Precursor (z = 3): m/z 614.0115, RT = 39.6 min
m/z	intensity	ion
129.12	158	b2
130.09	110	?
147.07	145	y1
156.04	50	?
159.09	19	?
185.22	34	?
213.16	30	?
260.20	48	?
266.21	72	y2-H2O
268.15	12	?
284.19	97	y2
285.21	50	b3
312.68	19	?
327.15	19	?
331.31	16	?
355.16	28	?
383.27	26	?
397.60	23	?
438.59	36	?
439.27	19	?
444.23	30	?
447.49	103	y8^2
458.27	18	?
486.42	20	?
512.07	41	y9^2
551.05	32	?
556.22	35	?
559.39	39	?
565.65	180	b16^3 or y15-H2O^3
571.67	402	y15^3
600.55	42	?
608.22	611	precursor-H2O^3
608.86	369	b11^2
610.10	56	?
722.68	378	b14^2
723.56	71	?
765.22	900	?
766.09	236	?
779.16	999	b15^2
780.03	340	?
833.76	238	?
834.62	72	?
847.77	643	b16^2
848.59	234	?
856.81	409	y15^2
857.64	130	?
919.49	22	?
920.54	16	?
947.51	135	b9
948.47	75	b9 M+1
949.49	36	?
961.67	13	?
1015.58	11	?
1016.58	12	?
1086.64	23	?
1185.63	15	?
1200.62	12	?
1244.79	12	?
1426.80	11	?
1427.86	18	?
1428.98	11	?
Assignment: AGRGFSLEELRVAGIHK (99%)
Molecular formula: C81H134N26O23; Precursor mass error: +0.6 ppm; Share of listed intensity explained: 60%; Bonds covered: 8 of 16; Protein match: Large ribosomal subunit protein eL13 (RPL13, P26373)

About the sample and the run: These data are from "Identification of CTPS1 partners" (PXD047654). Taxonomy: Homo sapiens. Proteins were digested with trypsin. Instrument: Orbitrap Fusion; fragmentation: HCD. Low-resolution MS/MS; allow 0.5 m/z on fragment masses.